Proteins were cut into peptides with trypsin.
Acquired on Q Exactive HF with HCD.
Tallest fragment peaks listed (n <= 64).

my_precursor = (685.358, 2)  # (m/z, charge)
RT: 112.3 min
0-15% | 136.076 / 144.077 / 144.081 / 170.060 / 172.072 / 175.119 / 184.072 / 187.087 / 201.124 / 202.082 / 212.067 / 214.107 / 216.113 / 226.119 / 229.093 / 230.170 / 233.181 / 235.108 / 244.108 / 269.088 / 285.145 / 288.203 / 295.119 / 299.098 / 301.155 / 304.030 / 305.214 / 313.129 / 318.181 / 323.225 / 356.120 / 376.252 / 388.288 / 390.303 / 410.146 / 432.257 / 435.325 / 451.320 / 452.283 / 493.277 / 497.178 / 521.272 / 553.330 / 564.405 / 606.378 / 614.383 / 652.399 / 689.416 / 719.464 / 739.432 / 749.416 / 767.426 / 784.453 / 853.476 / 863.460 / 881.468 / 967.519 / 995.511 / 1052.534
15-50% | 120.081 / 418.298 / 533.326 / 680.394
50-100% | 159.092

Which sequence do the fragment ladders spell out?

With a charge of 2+, the precursor at m/z 685.358 amounts to 1368.701 Da as a neutral molecule.

b series, read from the N-terminus, starting from a proton (1.007):
b1 418.298: +417.291 = L/I with the terminal +304.21
b2 533.326: +115.028 = D
b3 680.394: +147.068 = F
b4 767.426: +87.032 = S
b5 881.468: +114.042 = N
b6 995.511: +114.043 = N
b7 1052.534: +57.023 = G
What remains between the final b ion and the whole peptide (MH+, less water)? 299.16 = possibly L/I + W

Together the steps give (+304.21)-LDFSNNG<299.16>, with each open stretch written as its mass. Read L as L or I.

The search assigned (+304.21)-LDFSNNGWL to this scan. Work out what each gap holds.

WL weighs 299.163, for the gap of 299.16.
Its calculated mass is 1368.700 Da, and the precursor gives 1368.701.

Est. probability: 99%
Ion assignments: 318.181 is y2; 418.298 is b1; 533.326 is b2; 680.394 is b3; 767.426 is b4; 881.468 is b5; 995.511 is b6; 1052.534 is b7; 749.416 is b4-H2O; 863.460 is b5-H2O; 390.303 is a1; 652.399 is a3; 739.432 is a4; 853.476 is a5; 967.519 is a6; 144.077 is NG-CO internal; 172.072 is NG internal; 184.072 is SN-H2O internal; 202.082 is SN internal; 216.113 is GW-CO internal; 229.093 is NN internal; 235.108 is FS internal; 244.108 is GW internal; 120.081 is immonium F; 159.092 is immonium W; 305.214 is cleaved tag